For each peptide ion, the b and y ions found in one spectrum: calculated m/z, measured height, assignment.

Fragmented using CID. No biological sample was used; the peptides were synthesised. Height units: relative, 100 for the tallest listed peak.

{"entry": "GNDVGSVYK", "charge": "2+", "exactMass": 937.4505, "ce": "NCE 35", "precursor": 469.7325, "mzs": [147.113, 172.072, 248.642, 277.153, 287.099, 310.176, 384.200, 386.167, 409.245, 441.222, 443.188, 496.277, 530.221, 553.298, 629.289, 652.366, 767.393, 792.352], "intensities": [2, 7, 1, 1, 18, 15, 1, 37, 4, 5, 5, 7, 3, 100, 5, 23, 26, 5], "assignment": ["y1", "b2", "y4++", "y5++", "b3", "y2", "y7++", "b4", "y3", "y8++", "b5", "y4", "b6", "y5", "b7", "y6", "y7", "b8"]}

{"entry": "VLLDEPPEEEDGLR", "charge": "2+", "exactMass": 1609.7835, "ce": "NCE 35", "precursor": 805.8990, "mzs": [288.203, 326.244, 345.224, 424.193, 441.271, 460.251, 472.720, 521.246, 570.313, 585.767, 589.294, 643.281, 667.366, 699.823, 718.337, 756.365, 764.419, 847.379, 893.461, 944.432, 1022.504, 1041.485, 1151.547, 1170.527, 1266.574, 1285.554, 1398.638, 1436.679], "intensities": [1, 2, 2, 1, 4, 1, 1, 11, 20, 1, 2, 1, 2, 19, 3, 2, 1, 1, 1, 8, 1, 100, 1, 9, 2, 11, 4, 1], "assignment": ["y2", "b3", "y3", "y7++", "b4", "y4", "y8++", "y9++", "b5", "y10++", "y5", "y11++", "b6", "y12++", "y6", "y13++", "b7", "y7", "b8", "y8", "b9", "y9", "b10", "y10", "b11", "y11", "y12", "b13"]}

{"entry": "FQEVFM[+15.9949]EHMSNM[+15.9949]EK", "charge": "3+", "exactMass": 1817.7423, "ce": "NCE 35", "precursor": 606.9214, "mzs": [212.099, 269.121, 276.134, 276.155, 312.637, 378.157, 405.177, 423.191, 446.686, 504.245, 511.208, 532.729, 537.234, 584.725, 624.266, 641.765, 651.314, 658.259, 707.794, 755.306, 772.304, 772.315, 798.349, 836.344, 836.826, 892.365, 927.392, 1021.408, 1064.451, 1168.443, 1315.512], "intensities": [1, 1, 12, 12, 1, 1, 4, 1, 1, 2, 1, 1, 1, 3, 1, 1, 1, 17, 23, 1, 100, 100, 1, 4, 4, 1, 1, 1, 1, 1, 1], "assignment": ["y3++", "y4++", "b2", "y2", "y5++", "y6++", "b3", "y3", "y7++", "b4", "y8++", "b8++", "y4", "y9++", "y5", "b10++", "b5", "y10++", "y11++", "y6", "b12++", "y12++", "b6", "y13++", "b13++", "y7", "b7", "y8", "b8", "y9", "y10"]}

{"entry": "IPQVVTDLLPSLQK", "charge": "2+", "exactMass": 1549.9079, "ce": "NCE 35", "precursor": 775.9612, "mzs": [275.171, 339.203, 388.255, 438.271, 457.271, 475.287, 537.340, 557.329, 572.340, 638.387, 670.893, 685.424, 719.419, 753.414, 798.508, 866.498, 913.535, 979.582, 1014.583, 1076.635, 1113.651, 1163.667, 1212.720, 1276.751, 1340.778, 1404.810, 1437.831], "intensities": [2, 4, 1, 13, 1, 3, 17, 1, 100, 6, 4, 25, 75, 19, 20, 29, 22, 43, 69, 1, 64, 2, 26, 3, 13, 3, 1], "assignment": ["y2", "b3", "y3", "b4", "y8++", "y4", "b5", "y10++", "y5", "b6", "y12++", "y6", "y13++", "b7", "y7", "b8", "y8", "b9", "y9", "b10", "y10", "b11", "y11", "b12", "y12", "b13", "y13"]}

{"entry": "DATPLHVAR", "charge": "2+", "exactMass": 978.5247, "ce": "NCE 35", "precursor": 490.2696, "mzs": [175.119, 187.071, 246.156, 288.119, 298.187, 345.224, 346.714, 385.172, 397.238, 403.214, 432.756, 482.283, 498.256, 595.367, 635.315, 692.420, 734.383, 793.468, 805.420], "intensities": [4, 8, 6, 15, 4, 10, 100, 1, 37, 1, 14, 61, 1, 7, 3, 82, 3, 5, 2], "assignment": ["y1", "b2", "y2", "b3", "y5++", "y3", "y6++", "b4", "y7++", "b8++", "y8++", "y4", "b5", "y5", "b6", "y6", "b7", "y7", "b8"]}

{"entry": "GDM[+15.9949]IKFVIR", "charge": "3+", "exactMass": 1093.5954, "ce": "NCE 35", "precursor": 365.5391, "mzs": [173.056, 175.119, 194.139, 267.674, 281.139, 288.203, 320.091, 331.721, 354.673, 387.271, 388.263, 404.207, 433.175, 460.749, 461.781, 519.294, 534.340, 561.270, 662.435, 708.339, 807.407], "intensities": [12, 3, 4, 27, 20, 64, 20, 26, 11, 40, 33, 11, 17, 1, 100, 13, 40, 7, 1, 7, 1], "assignment": ["b2", "y1", "y3++", "y4++", "b5++", "y2", "b3", "y5++", "b6++", "y3", "y6++", "b7++", "b4", "b8++", "y7++", "y8++", "y4", "b5", "y5", "b6", "b7"]}

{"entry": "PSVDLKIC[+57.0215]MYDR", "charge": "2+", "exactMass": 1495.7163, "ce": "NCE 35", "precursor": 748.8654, "mzs": [284.160, 290.146, 320.687, 377.229, 399.187, 429.186, 453.209, 457.244, 493.233, 512.271, 549.775, 584.250, 604.296, 607.289, 640.366, 656.823, 700.339, 744.280, 753.451, 857.364, 913.481, 985.459, 1044.522, 1098.543, 1207.585, 1213.570, 1312.639, 1322.612, 1399.671], "intensities": [2, 2, 1, 2, 45, 1, 8, 1, 3, 23, 14, 13, 2, 8, 20, 19, 15, 7, 1, 100, 5, 51, 7, 46, 5, 16, 6, 21, 1], "assignment": ["b3", "y2", "b6++", "b7++", "b4", "y6++", "y3", "b8++", "y7++", "b5", "y8++", "y4", "b10++", "y9++", "b6", "y10++", "y11++", "y5", "b7", "y6", "b8", "y7", "b9", "y8", "b10", "y9", "y10", "b11", "y11"]}

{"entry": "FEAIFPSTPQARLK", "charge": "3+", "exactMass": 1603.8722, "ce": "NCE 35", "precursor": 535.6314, "mzs": [244.171, 260.197, 277.118, 308.200, 348.155, 356.727, 407.251, 416.298, 461.239, 487.335, 572.827, 608.308, 615.394, 629.369, 705.361, 712.446, 729.409, 729.891, 792.393, 813.494, 893.440, 900.526, 990.493, 997.579, 1144.647], "intensities": [1, 1, 91, 2, 38, 8, 2, 1, 21, 3, 100, 7, 2, 59, 1, 5, 40, 40, 1, 1, 1, 1, 1, 2, 1], "assignment": ["y4++", "y2", "b2", "y5++", "b3", "y6++", "y7++", "y3", "b4", "y4", "y10++", "b5", "y5", "y11++", "b6", "y6", "y13++", "b13++", "b7", "y7", "b8", "y8", "b9", "y9", "y10"]}

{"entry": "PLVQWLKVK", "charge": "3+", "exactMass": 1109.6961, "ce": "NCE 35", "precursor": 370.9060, "mzs": [147.113, 187.642, 211.144, 244.184, 246.181, 310.213, 337.223, 374.276, 401.253, 433.268, 438.271, 450.787, 482.803, 487.360, 507.329, 624.350, 673.440, 737.434, 801.498, 865.529, 900.567], "intensities": [6, 1, 19, 4, 8, 5, 5, 4, 7, 9, 13, 100, 6, 19, 46, 12, 21, 4, 5, 2, 1], "assignment": ["y1", "y3++", "b2", "y4++", "y2", "b3", "y5++", "y3", "y6++", "b7++", "b4", "y7++", "b8++", "y4", "y8++", "b5", "y5", "b6", "y6", "b7", "y7"]}

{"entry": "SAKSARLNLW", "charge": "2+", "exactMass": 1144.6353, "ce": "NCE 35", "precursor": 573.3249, "mzs": [205.097, 223.124, 287.171, 301.174, 318.181, 351.208, 357.716, 374.203, 414.738, 430.243, 432.224, 445.241, 471.280, 494.290, 529.809, 545.308, 601.342, 701.409, 714.426, 772.446, 828.469, 859.478, 941.553, 987.573, 1058.611], "intensities": [11, 1, 6, 1, 12, 1, 1, 8, 13, 1, 2, 6, 83, 100, 10, 3, 10, 10, 12, 27, 22, 93, 23, 8, 1], "assignment": ["y1", "b5++", "b3", "b6++", "y2", "y5++", "b7++", "b4", "b8++", "y7++", "y3", "b5", "b9++", "y8++", "y9++", "y4", "b6", "y5", "b7", "y6", "b8", "y7", "b9", "y8", "y9"]}

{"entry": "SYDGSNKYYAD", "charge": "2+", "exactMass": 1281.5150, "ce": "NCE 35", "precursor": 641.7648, "mzs": [205.082, 251.103, 330.155, 366.130, 368.145, 387.177, 423.151, 430.693, 458.196, 459.204, 510.183, 516.717, 531.209, 539.727, 575.246, 598.249, 624.226, 659.304, 752.321, 773.346, 860.378, 915.384, 917.400, 1032.427, 1078.448, 1149.485], "intensities": [24, 13, 1, 11, 16, 4, 4, 1, 4, 1, 6, 7, 26, 18, 100, 6, 30, 8, 14, 10, 7, 39, 22, 42, 98, 12], "assignment": ["y2", "b2", "y5++", "b3", "y3", "y6++", "b4", "y7++", "b8++", "y8++", "b5", "y9++", "y4", "b9++", "b10++", "y10++", "b6", "y5", "b7", "y6", "y7", "b8", "y8", "y9", "b9", "b10"]}

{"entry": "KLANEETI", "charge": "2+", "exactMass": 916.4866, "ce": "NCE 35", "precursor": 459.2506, "mzs": [132.102, 214.137, 233.150, 242.186, 278.658, 313.223, 343.179, 362.192, 393.703, 427.266, 491.235, 556.309, 605.278, 676.315, 685.352, 786.399, 789.399], "intensities": [4, 1, 20, 3, 1, 9, 3, 8, 24, 12, 5, 11, 10, 6, 37, 100, 1], "assignment": ["y1", "b4++", "y2", "b2", "b5++", "b3", "b6++", "y3", "b7++", "b4", "y4", "b5", "y5", "y6", "b6", "b7", "y7"]}

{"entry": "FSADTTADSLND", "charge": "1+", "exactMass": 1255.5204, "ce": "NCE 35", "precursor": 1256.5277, "mzs": [361.172, 421.172, 448.204, 522.219, 563.231, 623.267, 634.268, 694.304, 735.316, 809.331, 836.363, 896.363, 951.390, 1009.447, 1022.427, 1109.459, 1123.490], "intensities": [1, 5, 1, 7, 4, 9, 12, 26, 18, 63, 15, 41, 9, 100, 16, 2, 91], "assignment": ["y3", "b4", "y4", "b5", "y5", "b6", "y6", "b7", "y7", "b8", "y8", "b9", "y9", "b10", "y10", "y11", "b11"]}

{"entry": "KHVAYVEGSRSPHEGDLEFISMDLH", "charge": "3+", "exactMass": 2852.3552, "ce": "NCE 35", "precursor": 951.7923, "mzs": [266.161, 269.161, 300.169, 358.176, 365.230, 384.188, 414.224, 436.267, 486.251, 496.231, 515.228, 564.301, 599.330, 602.260, 607.817, 610.287, 656.344, 698.398, 703.319, 715.344, 771.848, 789.395, 817.905, 820.375, 827.441, 862.413, 875.419, 884.462, 931.961, 971.495, 985.457, 991.455, 996.482, 1013.968, 1070.016, 1078.489, 1104.539, 1126.558, 1127.596, 1128.024, 1170.074, 1209.555, 1214.628, 1219.566, 1235.595, 1245.074, 1276.588, 1293.108, 1294.608, 1311.680, 1349.650, 1363.137, 1405.630, 1448.739, 1542.689, 1577.782, 1634.803, 1639.742, 1726.774, 1749.830, 1862.914, 1991.957], "intensities": [1, 2, 1, 1, 3, 3, 1, 2, 1, 1, 3, 2, 5, 14, 1, 2, 1, 5, 2, 6, 4, 18, 6, 10, 12, 18, 23, 3, 8, 3, 4, 6, 20, 24, 18, 15, 18, 32, 22, 22, 8, 25, 8, 4, 13, 69, 13, 94, 58, 1, 100, 9, 4, 2, 1, 1, 1, 1, 2, 1, 1, 1], "assignment": ["b2", "y2", "b5++", "y6++", "b3", "y3", "b7++", "b4", "b9++", "y8++", "y4", "b10++", "b5", "y5", "b11++", "y10++", "b12++", "b6", "y12++", "y6", "y13++", "b14++", "b15++", "y14++", "b7", "y7", "b16++", "b8", "b17++", "b9", "y17++", "y8", "b18++", "y18++", "b19++", "y19++", "y9", "b20++", "b10", "y20++", "b21++", "y21++", "b11", "y10", "b22++", "y22++", "y11", "b23++", "y23++", "b12", "b24++", "y24++", "y12", "b13", "y13", "b14", "b15", "y14", "y15", "b16", "b17", "b18"]}